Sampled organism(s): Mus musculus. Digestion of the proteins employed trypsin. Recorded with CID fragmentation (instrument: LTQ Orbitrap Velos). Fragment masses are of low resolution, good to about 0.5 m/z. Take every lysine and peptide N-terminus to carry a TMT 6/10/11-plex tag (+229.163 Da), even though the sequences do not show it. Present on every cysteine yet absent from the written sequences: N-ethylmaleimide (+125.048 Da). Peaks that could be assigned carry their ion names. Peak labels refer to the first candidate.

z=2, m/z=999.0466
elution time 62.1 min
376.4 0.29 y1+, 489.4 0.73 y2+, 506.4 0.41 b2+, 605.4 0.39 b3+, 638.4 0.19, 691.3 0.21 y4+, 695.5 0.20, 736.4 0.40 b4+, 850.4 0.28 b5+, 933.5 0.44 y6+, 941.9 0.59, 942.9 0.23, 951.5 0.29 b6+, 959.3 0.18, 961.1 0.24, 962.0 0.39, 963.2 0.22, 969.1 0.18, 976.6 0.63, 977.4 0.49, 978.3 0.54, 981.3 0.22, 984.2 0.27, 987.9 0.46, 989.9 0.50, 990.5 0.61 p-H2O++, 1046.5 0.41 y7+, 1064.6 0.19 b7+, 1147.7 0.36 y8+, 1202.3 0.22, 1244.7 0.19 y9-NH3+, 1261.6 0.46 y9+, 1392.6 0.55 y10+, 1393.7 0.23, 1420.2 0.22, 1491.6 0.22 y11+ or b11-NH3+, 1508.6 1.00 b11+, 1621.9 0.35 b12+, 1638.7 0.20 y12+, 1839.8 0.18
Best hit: EFVMNTINQSDIK [almost certain, 99%]
Modifications: only the fixed ones
Chemical formula: C82[13C]8H147N19[15N]2O27S
Calculated monoisotopic mass: 1996.0705 Da
Error: +4.1 ppm
Matched intensity: 56%
Cleavages seen: 10 of 12
Neutral mass: 1996.079 Da